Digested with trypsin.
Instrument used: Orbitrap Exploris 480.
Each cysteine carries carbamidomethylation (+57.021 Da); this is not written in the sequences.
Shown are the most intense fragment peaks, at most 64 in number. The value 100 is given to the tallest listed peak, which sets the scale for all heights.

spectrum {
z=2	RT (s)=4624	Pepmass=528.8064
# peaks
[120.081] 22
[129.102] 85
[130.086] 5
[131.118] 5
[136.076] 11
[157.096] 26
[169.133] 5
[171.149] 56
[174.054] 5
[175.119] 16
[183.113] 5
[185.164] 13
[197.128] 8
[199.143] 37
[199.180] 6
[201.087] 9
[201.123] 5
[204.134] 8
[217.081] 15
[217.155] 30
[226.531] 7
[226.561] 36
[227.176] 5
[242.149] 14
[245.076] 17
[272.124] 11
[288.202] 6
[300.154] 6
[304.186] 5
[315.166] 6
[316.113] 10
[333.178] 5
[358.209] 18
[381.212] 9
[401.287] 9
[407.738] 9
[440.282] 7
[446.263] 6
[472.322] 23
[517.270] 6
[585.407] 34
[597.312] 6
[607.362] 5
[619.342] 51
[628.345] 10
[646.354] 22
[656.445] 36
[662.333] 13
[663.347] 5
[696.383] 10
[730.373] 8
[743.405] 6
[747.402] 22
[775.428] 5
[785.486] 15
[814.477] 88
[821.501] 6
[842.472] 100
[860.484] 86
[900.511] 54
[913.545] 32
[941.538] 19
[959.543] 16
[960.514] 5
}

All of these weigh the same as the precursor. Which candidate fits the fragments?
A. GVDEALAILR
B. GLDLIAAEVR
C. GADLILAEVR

Option A: GVDEALAILR. Counting the matched b and y ions gives 10 for A, 1 for B and 1 for C.

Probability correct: 99%
Fragment matches:
129.10	a2+
157.10	b2+
175.12	y1+
272.12	b3+
288.20	y2+
316.11	internal-DEA
401.29	y3+
472.32	y4+
585.41	y5+
656.45	y6+
785.49	y7+
900.51	y8+